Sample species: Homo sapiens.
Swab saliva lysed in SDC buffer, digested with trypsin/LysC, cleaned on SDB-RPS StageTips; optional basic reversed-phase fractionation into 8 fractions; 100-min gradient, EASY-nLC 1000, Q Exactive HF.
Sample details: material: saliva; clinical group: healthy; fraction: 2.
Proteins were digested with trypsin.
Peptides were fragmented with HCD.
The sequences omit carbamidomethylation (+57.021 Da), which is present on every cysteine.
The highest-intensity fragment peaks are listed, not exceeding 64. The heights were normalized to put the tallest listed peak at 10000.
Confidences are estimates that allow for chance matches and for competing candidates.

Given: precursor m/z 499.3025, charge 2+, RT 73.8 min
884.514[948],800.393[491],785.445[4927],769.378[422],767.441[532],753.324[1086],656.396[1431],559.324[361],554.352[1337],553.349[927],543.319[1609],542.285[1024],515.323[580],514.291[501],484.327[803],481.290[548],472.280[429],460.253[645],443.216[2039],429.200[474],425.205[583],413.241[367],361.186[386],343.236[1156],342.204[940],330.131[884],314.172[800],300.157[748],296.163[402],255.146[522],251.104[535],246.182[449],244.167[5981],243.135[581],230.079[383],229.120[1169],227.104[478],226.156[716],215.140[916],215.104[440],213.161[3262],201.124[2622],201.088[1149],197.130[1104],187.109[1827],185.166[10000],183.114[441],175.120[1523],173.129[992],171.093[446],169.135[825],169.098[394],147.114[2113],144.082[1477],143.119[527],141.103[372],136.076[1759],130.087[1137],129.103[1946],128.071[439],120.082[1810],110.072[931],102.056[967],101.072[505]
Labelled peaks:
* 147.114 = y1 +K
* 244.167 = y2 +P
* 343.236 = y3 +V
* 472.280 = y4 +Q[Deamidated]
* 543.319 = y5 +A
* 656.396 = y6 +I
* 785.445 = y7 +E
* 884.514 = y8 +V
* 213.161 = b2 +LV
* 342.204 = b3 +E
* 129.103 = y1-H2O
* 130.087 = y1-NH3
* 226.156 = y2-H2O
* 767.441 = y7-H2O
* 185.166 = a2
* 169.135 = internal VP-CO
* 197.130 = internal VP
* 201.088 = internal AQ[Deamidated]
* 201.124 = internal VE-CO
* 215.140 = internal EI-CO
* 229.120 = internal VE
* 243.135 = internal EI
* 296.163 = internal EIA-H2O
* 300.157 = internal AQ[Deamidated]V
* 314.172 = internal EIA
* 413.241 = internal VEIA
* 443.216 = internal EIAQ[Deamidated]
* 102.056 = imm E
Best hit: LVEIAQ[Deamidated]VPK
Assignment confidence: confident
Cleavages seen: 8 of 8 | Precursor neutral mass: 996.590 Da | Order not shown by the fragments: none